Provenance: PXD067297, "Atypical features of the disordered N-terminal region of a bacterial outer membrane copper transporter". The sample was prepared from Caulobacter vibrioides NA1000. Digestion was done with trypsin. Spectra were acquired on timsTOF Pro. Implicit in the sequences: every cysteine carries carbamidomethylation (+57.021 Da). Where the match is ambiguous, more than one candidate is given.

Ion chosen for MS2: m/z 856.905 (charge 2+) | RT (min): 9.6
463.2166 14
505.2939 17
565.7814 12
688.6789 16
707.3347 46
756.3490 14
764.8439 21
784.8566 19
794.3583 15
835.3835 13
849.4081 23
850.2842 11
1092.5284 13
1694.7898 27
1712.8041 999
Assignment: IADYTGKEESDGSGRK (fairly high)
Modified residues: none
Elemental formula: C70H113N21O29
Cleavages seen: 5 of 15
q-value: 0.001
Taxon: Caulobacter vibrioides
Neutral mass: 1711.795 Da
Peaks accounted for:
463.2166,b4
707.3347,y13++
756.3490,y14-NH3++
764.8439,y14++
835.3835,y8
1092.5284,y10
1712.8041,precursor